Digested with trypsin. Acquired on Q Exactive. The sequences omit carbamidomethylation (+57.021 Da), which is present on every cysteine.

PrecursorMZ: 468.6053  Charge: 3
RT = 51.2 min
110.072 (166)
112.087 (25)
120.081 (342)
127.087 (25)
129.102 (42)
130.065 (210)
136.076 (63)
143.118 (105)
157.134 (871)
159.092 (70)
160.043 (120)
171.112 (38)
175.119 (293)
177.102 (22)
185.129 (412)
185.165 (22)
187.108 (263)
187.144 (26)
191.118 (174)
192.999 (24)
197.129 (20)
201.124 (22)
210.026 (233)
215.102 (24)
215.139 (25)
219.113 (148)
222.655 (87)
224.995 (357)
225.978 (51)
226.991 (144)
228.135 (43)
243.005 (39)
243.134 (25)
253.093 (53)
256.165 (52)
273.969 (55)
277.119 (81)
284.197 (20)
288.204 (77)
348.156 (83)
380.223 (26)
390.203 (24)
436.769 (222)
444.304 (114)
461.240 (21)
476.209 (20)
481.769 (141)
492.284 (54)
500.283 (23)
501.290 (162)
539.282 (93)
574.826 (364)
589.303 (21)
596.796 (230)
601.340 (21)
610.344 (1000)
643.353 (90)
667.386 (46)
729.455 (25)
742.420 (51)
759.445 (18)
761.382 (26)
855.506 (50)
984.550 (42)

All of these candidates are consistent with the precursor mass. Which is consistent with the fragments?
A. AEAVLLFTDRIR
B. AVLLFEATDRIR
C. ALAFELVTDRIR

C, sequence ALAFELVTDRIR. Matches (b and y ions) = 4 for A, 6 for B and 12 for C.

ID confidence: 99%
Identified fragments: 112.087 = immonium R-17 | 120.081 = immonium F | 157.134 = a2 | 175.119 = y1 | 185.129 = b2 | 191.118 = AF-28 internal | 201.124 = VT internal | 215.139 = EL-28 internal | 219.113 = AF internal | 222.655 = y3(2+) | 243.134 = EL internal | 256.165 = b3 | 277.119 = FE internal | 288.204 = y2 | 348.156 = AFE internal | 380.223 = y6(2+) | 390.203 = FEL internal | 436.769 = y7(2+) | 444.304 = y3 | 461.240 = LAFE internal | 492.284 = y8-18(2+) | 501.290 = y8(2+) | 574.826 = y9(2+) | 601.340 = y10-18(2+) | 610.344 = y10(2+) | 643.353 = y5-17 | 742.420 = y6-17 | 759.445 = y6 | 855.506 = y7-17 | 984.550 = y8-17